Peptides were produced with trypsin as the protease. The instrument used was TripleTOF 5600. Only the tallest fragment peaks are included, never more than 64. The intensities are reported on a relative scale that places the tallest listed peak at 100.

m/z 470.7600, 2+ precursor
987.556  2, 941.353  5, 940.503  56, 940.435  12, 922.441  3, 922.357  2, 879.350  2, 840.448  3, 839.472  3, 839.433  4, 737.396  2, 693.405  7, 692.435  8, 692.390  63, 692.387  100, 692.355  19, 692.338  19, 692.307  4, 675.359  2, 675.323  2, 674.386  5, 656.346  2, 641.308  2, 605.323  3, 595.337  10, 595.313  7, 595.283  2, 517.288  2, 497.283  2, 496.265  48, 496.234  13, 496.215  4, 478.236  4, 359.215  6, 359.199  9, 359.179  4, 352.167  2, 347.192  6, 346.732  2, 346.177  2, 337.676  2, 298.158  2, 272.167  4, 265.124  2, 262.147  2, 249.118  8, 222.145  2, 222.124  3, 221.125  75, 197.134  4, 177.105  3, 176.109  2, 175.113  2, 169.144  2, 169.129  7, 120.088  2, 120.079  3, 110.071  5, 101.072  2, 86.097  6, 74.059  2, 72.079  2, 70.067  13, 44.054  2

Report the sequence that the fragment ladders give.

The 2+ precursor ion, m/z 470.7600, has neutral mass 939.505 Da.

y series from the C-terminal end, starting value H2O + H+ (19.018):
y1 175.113: +156.095 = R
y2 272.167: +97.054 = P
y3 359.199: +87.032 = S
y4 496.265: +137.066 = H
y5 595.337: +99.072 = V
y6 692.387: +97.050 = P
From: last y ion; to: whole peptide (MH+); difference: 248.13 = a gap that could be F + T

Series: b; read from: N-terminus; start: a proton (1.007):
b2 249.118: +248.111 = a gap that could be F + T
b3 346.177: +97.059 = P

Together the steps give [248.111]PVHSPR, with each open stretch written as its mass.

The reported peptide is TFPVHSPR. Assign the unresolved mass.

The gap of 248.111 is TF, calculated 248.116.
Total: 939.493 Da calculated, 939.505 Da from the precursor.

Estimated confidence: secure
Annotated peaks: y1 175.11, y2 272.17, y3 359.20, y4 496.27, y5 595.34, y5^2 298.16, y6 692.39, y7 839.43, b2 249.12, b3 346.18, y4-H2O 478.24, y6-H2O 674.39, y6-NH3 675.36, y6-H2O^2 337.68, a1 74.06, a2 221.13, immonium P 70.07, immonium V 72.08, immonium H 110.07, immonium F 120.08, y7 M+1 840.45